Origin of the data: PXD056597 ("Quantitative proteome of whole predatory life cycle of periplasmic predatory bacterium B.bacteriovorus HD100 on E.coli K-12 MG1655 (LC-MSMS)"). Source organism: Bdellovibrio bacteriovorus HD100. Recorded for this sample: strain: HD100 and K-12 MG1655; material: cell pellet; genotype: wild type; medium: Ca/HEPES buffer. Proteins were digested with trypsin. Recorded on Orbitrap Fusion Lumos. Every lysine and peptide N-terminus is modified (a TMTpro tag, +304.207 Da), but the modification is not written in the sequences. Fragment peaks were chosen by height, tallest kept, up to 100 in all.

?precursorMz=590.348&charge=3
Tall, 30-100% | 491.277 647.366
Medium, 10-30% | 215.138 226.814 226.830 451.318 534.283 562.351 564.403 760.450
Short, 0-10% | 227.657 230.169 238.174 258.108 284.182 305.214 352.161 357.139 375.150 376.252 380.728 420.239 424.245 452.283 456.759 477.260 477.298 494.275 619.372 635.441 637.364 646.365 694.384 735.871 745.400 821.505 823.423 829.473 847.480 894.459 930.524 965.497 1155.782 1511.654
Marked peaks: int(GEA) (258.108), tag ion (305.214), int(STGE) (375.150), b1 (420.239), y1 (451.318), b2 (534.283), y2 (564.403), a3 (619.372), y3 (635.441), b3 (647.366), b4 (760.450), y5 (821.505), b5-H2O (829.473), b5 (847.480), b6-H2O (930.524)
Candidates:
* DNIISTGEAIK: almost certain
Mods: only the fixed ones
Molecular formula: C65[13C]14H135N15[15N]4O25
Explained intensity: 39%
Cleavages seen: 9 of 10
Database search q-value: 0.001
Precursor neutral mass: 1768.022 Da